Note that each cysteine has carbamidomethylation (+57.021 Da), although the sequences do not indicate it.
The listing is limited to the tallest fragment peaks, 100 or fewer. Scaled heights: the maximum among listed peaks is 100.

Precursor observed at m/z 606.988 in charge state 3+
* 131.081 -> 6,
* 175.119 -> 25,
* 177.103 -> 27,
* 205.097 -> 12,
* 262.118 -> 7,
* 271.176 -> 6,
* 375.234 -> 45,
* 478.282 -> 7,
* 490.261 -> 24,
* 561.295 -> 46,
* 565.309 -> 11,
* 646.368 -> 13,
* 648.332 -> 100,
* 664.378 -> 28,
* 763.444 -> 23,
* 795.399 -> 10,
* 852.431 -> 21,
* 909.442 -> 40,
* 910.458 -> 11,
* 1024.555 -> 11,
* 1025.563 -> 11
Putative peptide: VGAIHSVVFGGFSADSLR [75%]; else IGAVHSVVFGGFSADSLR [15%]
Precursor neutral mass: 1817.942 Da
Annotation under the best match: 175.119 y1, 177.103 internal FG-28, 205.097 internal FG, 262.118 internal FGG, 271.176 y2-17, 375.234 y3, 478.282 b5, 490.261 y4, 561.295 y5, 565.309 b6, 646.368 b7-18, 648.332 y6, 664.378 b7, 763.444 b8, 795.399 y7, 909.442 y9, 1024.555 b11, 1025.563 b11+i

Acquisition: Taxon: Microbacterium sp. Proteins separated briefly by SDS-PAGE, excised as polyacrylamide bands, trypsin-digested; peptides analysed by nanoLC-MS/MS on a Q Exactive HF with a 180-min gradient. Conditions of this sample: strain: Viu2A. Proteins were digested with trypsin. The instrument was Q Exactive HF.